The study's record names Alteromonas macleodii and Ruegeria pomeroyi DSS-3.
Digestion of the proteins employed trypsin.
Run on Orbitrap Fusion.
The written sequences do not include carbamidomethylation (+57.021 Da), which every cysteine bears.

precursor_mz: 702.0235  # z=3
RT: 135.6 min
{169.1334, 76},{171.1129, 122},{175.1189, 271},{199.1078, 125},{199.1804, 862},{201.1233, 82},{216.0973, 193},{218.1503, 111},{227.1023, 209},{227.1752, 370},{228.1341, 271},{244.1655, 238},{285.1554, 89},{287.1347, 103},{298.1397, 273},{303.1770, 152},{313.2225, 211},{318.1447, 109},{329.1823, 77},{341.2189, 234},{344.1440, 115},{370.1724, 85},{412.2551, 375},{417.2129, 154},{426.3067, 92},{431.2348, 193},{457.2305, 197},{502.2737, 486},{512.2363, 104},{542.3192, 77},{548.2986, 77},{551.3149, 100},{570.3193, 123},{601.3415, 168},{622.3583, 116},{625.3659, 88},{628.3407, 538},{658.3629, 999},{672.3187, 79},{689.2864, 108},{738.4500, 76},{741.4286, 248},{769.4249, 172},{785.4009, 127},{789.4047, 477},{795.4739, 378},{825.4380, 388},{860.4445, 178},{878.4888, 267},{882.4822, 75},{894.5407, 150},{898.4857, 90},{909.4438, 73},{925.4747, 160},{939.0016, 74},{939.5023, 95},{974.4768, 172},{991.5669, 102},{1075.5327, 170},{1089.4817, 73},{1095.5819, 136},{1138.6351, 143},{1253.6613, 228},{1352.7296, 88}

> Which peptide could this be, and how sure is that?
ILDDISQLMTNAMGVAQGAR
P(correct): 0.99

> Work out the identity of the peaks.
175.1189  y1
199.1804  a2
227.1752  b2
287.1347  int TNA
303.1770  y3
329.1823  int ISQ
344.1440  int LDD
431.2348  y4
457.2305  b4
502.2737  y5
542.3192  a5
570.3193  b5
601.3415  y6
658.3629  y7
785.4009  b7
789.4047  y8
860.4445  y9
898.4857  b8
974.4768  y10
1075.5327  y11
Looks chimeric with: IGGGVAGDVGAALGLVGINVPAPK, charge 3, m/z 701.40; its peaks: b2 171.1129, b3 228.1341, y2 244.1655, b4 285.1554, y4 412.2551, y6 625.3659, y7 738.4500, y8 795.4739, y9 894.5407, b12 925.4747, b14 1095.5819